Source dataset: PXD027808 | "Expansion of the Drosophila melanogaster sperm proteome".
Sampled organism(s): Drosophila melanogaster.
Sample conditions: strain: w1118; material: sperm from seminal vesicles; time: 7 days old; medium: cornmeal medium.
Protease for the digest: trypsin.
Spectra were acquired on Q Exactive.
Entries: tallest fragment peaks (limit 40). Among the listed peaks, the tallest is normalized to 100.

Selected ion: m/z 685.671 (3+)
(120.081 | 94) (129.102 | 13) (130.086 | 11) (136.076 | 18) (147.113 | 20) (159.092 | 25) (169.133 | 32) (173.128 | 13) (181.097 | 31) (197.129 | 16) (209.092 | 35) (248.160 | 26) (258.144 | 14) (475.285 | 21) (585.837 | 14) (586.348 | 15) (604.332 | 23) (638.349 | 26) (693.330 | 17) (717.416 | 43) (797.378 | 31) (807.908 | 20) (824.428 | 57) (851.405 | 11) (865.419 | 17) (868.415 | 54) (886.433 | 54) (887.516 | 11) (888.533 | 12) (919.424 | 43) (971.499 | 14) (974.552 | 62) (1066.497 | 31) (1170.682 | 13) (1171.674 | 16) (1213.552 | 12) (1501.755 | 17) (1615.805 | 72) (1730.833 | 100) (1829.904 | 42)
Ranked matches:
#1 EPVDNRPEFFWNYLTK 90%
Mods: none | Cleavages seen: 7 of 15 | Species: Drosophila melanogaster | Neutral mass: 2053.991 Da
Peaks accounted for: 120.081 imm F, 129.102 y1-18, 130.086 y1-17, 136.076 imm Y, 147.113 y1, 159.092 imm W, 209.092 b2-18, 248.160 y2, 638.349 y5, 693.330 b6-18, 807.908 y12^2, 824.428 y6, 865.419 y13^2, 919.424 b8-18, 971.499 y7, 1066.497 b9-18, 1213.552 b10-18
Another precursor seems to contribute: QPLVM[Oxidation]ETAPVSGLLESLQK/3 at m/z 686.04, with 475.285 y4, 604.332 y5, 717.416 y6, 886.433 b8, 887.516 y8, 974.552 y9